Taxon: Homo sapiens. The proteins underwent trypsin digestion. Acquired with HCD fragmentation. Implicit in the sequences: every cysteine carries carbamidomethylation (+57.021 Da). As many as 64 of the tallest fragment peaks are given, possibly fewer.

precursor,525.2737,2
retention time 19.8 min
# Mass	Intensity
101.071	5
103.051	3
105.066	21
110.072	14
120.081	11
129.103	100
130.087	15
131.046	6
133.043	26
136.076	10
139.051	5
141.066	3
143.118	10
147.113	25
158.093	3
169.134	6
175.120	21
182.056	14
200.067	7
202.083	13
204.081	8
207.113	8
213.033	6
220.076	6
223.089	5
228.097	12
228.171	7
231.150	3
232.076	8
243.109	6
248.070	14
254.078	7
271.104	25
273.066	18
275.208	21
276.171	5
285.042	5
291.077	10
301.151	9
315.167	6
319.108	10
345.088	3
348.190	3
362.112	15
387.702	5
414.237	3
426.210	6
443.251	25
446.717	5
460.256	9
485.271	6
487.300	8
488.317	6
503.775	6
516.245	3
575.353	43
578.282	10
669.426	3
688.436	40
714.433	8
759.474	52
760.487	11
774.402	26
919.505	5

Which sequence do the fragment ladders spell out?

Precursor neutral mass is 1048.533 Da (m/z 525.2737, charge state 2+).

Reading the y ions from the C-terminus, with water plus a proton (19.018) as the start:
y1 147.113: +128.095 = K
y2 275.208: +128.095 = K
y4 488.317: +213.109 = possibly G + R, or N + V (order not shown)
y5 575.353: +87.036 = S
y6 688.436: +113.083 = L/I
y7 759.474: +71.038 = A
y8 919.505: +160.031 = C(+57.02)
Subtract the last y ion from the whole peptide (MH+): 130.04 = S with the terminal +43.01

b ions: N-terminus first, starting mass one proton (1.007):
b1 131.046: +130.039 = S with the terminal +43.01
b2 291.077: +160.031 = C(+57.02)
b3 362.112: +71.035 = A

These steps get as far as (carb)-SCALS<gap 213.109>KK, leaving the gaps open. L stands for leucine or isoleucine, which have the same mass.

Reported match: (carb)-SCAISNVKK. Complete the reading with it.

- NV: calculated 213.111, observed 213.109
Whole peptide: calculated 1048.534 Da, measured 1048.533.

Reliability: confident
Assignments:
103.05: a1
129.10: y1-H2O
130.09: y1-NH3
131.05: b1
133.04: C(cam) immonium
147.11: y1
273.07: b2-H2O
275.21: y2
291.08: b2
301.15: internal SNV
315.17: internal ISN
362.11: b3
414.24: internal ISNV
460.26: y8(2+)
488.32: y4
575.35: y5
688.44: y6
759.47: y7
919.51: y8